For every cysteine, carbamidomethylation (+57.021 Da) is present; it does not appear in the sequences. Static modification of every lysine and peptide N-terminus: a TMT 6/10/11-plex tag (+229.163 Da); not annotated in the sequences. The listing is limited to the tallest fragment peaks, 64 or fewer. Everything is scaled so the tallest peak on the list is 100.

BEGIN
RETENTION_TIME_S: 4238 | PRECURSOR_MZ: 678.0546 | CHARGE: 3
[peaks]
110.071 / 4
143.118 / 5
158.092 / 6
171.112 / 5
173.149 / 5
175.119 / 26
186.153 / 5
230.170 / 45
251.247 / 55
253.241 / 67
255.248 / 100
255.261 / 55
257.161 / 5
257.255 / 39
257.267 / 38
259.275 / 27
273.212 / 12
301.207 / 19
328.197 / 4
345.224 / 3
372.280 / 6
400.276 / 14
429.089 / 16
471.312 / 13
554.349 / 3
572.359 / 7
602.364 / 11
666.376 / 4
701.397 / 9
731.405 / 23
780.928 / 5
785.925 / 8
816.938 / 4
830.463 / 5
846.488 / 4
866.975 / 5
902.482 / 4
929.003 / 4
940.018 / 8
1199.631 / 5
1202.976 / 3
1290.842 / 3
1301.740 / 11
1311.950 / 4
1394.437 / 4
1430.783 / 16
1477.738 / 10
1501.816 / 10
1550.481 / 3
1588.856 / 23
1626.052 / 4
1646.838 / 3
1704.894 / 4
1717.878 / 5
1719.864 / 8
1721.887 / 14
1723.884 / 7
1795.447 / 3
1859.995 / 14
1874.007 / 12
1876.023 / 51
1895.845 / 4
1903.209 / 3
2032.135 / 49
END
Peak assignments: y1 (175.119) | y3 (345.224) | y6 (602.364) | y7 (731.405) | y10^2 (666.376) | y13^2 (816.938) | b1 (301.207) | b2 (400.276) | b3 (471.312) | b4 (572.359) | b5 (701.397) | b8 (1301.740) | b9 (1430.783) | b10 (1501.816) | b11 (1588.856) | y1-NH3 (158.092) | y2-NH3 (257.161) | y3-NH3 (328.197) | b4-H2O (554.349) | b11-H2O^2 (785.925) | a1 (273.212) | a2 (372.280) | parent (2032.135) | tag ion (230.170)
Putative peptide: AVATEQKDEASVAVR (secure)
Modified residues: only the fixed ones | Explained intensity: 35% | Bond coverage: 11 of 14 | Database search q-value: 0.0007 | Source protein: PROP1-like PPR domain-containing protein (A0A3Q2E421) | Specificity: one end was not made by the enzyme

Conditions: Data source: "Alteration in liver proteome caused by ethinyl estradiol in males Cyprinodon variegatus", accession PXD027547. The sample was sourced from Cyprinodon variegatus. Enzymatic digestion was performed using trypsin. Instrument of acquisition: LTQ Orbitrap Elite.